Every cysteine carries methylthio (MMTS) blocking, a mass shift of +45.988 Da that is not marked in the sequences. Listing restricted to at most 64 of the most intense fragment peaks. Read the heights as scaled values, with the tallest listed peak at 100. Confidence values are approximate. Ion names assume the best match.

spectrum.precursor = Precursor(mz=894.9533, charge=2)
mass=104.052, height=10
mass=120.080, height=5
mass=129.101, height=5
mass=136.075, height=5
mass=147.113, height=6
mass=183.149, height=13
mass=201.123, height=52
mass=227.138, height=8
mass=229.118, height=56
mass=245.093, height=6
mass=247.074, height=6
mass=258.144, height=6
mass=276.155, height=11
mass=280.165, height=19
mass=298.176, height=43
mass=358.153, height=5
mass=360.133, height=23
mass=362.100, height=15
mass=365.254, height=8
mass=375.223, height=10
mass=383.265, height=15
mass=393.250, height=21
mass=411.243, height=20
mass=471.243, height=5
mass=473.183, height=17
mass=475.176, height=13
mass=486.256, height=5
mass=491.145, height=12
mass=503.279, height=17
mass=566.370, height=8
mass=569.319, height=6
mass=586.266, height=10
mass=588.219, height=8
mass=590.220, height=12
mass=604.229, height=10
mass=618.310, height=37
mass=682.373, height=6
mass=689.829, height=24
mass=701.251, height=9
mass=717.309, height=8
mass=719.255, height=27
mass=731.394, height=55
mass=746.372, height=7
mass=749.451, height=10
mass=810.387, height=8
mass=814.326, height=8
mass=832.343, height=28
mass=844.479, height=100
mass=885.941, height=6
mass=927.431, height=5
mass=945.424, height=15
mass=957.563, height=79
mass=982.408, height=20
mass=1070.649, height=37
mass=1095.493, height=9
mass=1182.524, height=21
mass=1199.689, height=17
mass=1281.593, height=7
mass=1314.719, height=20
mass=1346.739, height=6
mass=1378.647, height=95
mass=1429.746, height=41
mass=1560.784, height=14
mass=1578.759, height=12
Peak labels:
ion	m/z
y1	147.113
y2	276.155
y3	375.223
y4	503.279
y5	618.310
y6	731.394
y7	844.479
y8	957.563
y9	1070.649
y10	1199.689
y11	1314.719
y12	1429.746
y13	1560.784
b2	229.118
b5	590.220
b6	719.255
b7	832.343
b8	945.424
y1-H2O	129.101
y2-H2O	258.144
y4-NH3	486.256
b6-H2O	701.251
b7-H2O	814.326
a2	201.123
parent-H2O++	885.941
internal-MD	247.074
internal-MDD	362.100
internal-DELI	471.243
internal-MDDE	491.145
immonium M	104.052
Proposed sequence: DLMDDELIILDQVEK 0.99
Modifications: none; Precursor error: +3.2 ppm; Intensity explained: 59%; Protein match: AP180 N-terminal homology (ANTH) domain-containing protein (POCTA_138.1.T0260066, A0A8S1TK32); Order not shown by the fragments: D1-L2

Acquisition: The sample was taken from Paramecium triaurelia. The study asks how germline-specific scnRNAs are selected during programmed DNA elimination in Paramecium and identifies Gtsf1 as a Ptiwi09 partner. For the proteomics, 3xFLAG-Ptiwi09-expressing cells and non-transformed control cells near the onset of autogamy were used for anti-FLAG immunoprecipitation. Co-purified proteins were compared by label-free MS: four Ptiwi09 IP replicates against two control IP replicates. The sample: strain: 51; material: whole cells; time: about 1.5 h before onset of autogamy; extract: anti-FLAG immunoprecipitation. The proteins had been digested by trypsin. Acquired on LTQ Orbitrap Elite.